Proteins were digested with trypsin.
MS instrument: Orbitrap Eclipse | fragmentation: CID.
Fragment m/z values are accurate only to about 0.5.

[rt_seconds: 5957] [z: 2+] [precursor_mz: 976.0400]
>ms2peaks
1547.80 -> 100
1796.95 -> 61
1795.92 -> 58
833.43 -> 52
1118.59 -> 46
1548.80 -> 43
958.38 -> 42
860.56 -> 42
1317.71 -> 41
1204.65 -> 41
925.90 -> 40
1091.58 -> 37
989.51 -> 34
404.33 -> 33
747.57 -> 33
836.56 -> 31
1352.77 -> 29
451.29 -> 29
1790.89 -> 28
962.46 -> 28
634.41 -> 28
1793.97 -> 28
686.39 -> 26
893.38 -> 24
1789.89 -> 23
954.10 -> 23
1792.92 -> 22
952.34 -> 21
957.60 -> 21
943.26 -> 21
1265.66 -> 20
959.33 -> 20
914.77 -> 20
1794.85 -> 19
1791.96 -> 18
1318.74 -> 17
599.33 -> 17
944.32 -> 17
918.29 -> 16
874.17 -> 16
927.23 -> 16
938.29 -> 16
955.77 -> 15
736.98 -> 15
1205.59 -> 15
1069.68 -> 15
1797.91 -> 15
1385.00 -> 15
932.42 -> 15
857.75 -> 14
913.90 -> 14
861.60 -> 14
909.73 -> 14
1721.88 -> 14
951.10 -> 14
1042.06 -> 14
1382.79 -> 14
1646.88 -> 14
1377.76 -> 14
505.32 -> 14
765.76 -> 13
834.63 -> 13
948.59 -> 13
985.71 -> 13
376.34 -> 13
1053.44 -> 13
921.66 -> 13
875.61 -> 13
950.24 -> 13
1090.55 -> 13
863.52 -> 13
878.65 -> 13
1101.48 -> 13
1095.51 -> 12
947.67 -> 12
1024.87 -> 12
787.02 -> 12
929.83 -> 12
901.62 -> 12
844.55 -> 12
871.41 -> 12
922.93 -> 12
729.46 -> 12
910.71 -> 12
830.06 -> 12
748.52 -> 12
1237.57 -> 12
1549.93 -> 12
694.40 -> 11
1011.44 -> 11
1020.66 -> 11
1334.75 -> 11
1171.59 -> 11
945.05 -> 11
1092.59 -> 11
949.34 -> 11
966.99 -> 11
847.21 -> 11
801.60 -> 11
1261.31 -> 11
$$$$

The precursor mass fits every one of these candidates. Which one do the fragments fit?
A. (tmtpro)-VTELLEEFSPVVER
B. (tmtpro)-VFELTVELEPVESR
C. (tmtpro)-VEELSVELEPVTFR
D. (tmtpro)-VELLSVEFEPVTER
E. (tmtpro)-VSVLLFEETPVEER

It is A, (tmtpro)-VTELLEEFSPVVER. Match counts for b and y ions: 17 for A, 3 for B, 5 for C, 2 for D and 3 for E.

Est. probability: 99%
Fragment ions:
376.34,a1
404.33,b1
505.32,b2
599.33,y5
634.41,b3
686.39,y6
729.46,b4-H2O
747.57,b4
748.52,b4 iso1
833.43,y7
860.56,b5
861.60,b5 iso1
962.46,y8
966.99,prec-H2O++
989.51,b6
1091.58,y9
1092.59,y9 iso1
1118.59,b7
1204.65,y10
1205.59,y10 iso1
1265.66,b8
1317.71,y11
1318.74,y11 iso1
1334.75,b9-H2O
1352.77,b9
1547.80,y13